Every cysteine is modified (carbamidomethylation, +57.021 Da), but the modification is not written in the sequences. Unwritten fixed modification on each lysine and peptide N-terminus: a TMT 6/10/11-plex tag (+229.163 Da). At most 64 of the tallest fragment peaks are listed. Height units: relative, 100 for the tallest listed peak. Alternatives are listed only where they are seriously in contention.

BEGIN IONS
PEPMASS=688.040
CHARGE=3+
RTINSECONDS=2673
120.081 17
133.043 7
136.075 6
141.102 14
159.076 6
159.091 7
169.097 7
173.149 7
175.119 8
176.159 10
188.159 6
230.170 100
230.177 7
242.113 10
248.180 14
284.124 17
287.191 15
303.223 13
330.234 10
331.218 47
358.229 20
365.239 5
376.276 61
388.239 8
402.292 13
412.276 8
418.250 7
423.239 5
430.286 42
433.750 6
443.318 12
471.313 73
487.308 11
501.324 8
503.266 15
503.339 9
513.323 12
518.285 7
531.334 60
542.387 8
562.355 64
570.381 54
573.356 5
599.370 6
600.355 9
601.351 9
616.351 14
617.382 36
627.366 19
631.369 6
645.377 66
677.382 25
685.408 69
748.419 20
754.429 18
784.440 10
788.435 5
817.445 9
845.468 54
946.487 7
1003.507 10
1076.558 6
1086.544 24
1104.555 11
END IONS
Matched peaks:
| m/z | ion |
|---|---|
| 376.276 | y1 |
| 562.355 | y2 |
| 677.382 | y3 |
| 748.419 | y4 |
| 845.468 | y5 |
| 423.239 | y5++ |
| 287.191 | b1 |
| 358.229 | b2 |
| 471.313 | b3 |
| 570.381 | b4 |
| 685.408 | b5 |
| 946.487 | b7 |
| 1003.507 | b8 |
| 1104.555 | b9 |
| 1086.544 | b9-H2O |
| 330.234 | a2 |
| 443.318 | a3 |
| 542.387 | a4 |
| 1076.558 | a9 |
| 141.102 | internal PA-CO |
| 159.076 | internal TG |
| 169.097 | internal PA |
| 284.124 | internal PAD |
| 133.043 | imm C(cam) |
| 159.091 | imm W |
| 230.170 | intact tag |
Possible identities: {"GALVDCTGTLPADWK": 0.99}
Matched intensity: 56% | Bonds covered: 13 of 14 | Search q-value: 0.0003 | Species: Rattus norvegicus | Order not shown by the fragments: C6-T7

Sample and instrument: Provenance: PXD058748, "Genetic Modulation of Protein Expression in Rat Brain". Biological source: Rattus norvegicus. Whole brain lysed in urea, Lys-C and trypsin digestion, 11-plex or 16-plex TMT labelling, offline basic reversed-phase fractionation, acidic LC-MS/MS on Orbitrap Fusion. Recorded for this sample: material: whole brain. The protease used was trypsin. Fragmentation was carried out by HCD, with Orbitrap Fusion as the instrument.